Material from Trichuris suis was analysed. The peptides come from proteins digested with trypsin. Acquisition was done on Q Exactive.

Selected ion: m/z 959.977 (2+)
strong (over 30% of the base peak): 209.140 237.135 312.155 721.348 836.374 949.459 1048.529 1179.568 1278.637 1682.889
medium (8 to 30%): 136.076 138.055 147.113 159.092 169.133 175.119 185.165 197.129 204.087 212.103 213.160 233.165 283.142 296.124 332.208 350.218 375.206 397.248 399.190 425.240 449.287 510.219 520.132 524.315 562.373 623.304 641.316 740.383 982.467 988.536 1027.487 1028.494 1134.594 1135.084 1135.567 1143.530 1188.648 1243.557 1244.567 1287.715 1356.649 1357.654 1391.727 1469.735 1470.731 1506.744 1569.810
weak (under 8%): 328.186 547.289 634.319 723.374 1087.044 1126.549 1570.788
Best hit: ESPVDLVMVIDSSGSVER
Certainty: high, 99%
Modifications: none
Bond coverage: 11 of 17
Organism: Trichuris suis
Neutral mass: 1917.939 Da
Order not shown by the fragments: E1-V4, G14-E17
Interpreted peaks: y11 at 1179.57, internal-PVD at 312.16, y9 at 949.46, y7 at 721.35, y10 at 1048.53, y12 at 1278.64, y8 at 836.37, b5-H2O at 510.22, y1 at 175.12, internal-PVDL at 425.24, y14 at 1506.74, b6-H2O at 623.30, b6 at 641.32, b3-H2O at 296.12, y13 at 1391.73, b7 at 740.38, internal-SPVD at 399.19, y5 at 547.29, y6 at 634.32, internal-VDL at 328.19
Likely also present: HVLVILTDMSSYAEALR [z=2] - b2 at 237.14, b3 at 350.22, b4 at 449.29, b5 at 562.37, y9 at 1027.49, y11 at 1243.56, y12 at 1356.65, y13 at 1469.74